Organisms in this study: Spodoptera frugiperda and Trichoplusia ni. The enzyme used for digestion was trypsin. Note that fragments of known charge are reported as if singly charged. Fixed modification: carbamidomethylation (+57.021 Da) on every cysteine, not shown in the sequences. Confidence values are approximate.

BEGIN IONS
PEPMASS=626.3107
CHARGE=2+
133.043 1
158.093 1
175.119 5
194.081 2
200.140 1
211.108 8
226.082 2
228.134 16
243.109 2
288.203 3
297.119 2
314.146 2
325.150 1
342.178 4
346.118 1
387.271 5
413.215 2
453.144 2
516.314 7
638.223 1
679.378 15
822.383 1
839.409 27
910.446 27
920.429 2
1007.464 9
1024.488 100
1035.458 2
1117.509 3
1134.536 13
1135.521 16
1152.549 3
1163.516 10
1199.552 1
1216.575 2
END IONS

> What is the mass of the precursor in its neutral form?
1250.607 Da, which is the difference m/z − 1.00728 multiplied by 2.

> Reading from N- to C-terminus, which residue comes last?
It is arginine (R).

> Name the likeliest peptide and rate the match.
VQNACYEVLR (0.99)

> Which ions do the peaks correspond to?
[(175.119, "y(1)"), (288.203, "y(2)"), (387.271, "y(3)"), (516.314, "y(4)"), (679.378, "y(5)"), (839.409, "y(6)"), (910.446, "y(7)"), (1024.488, "y(8)"), (1152.549, "y(9)"), (228.134, "b(2)"), (342.178, "b(3)"), (413.215, "b(4)"), (158.093, "y(1)-NH3"), (822.383, "y(6)-NH3"), (1007.464, "y(8)-NH3"), (1134.536, "y(9)-H2O"), (1135.521, "y(9)-NH3"), (211.108, "b(2)-NH3"), (325.150, "b(3)-NH3"), (200.140, "a(2)"), (243.109, "int QN"), (314.146, "int QNA"), (346.118, "int NAC"), (453.144, "int CYE"), (133.043, "immonium C(cam)")]

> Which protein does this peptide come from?
Isocitrate dehydrogenase [NAD] subunit, mitochondrial (LOC113493780, A0A7E5VHB9, Trichoplusia ni), residues 353 to 362.

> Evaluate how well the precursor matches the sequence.
The mass error is -0.7 ppm, as the calculated m/z is 626.3112.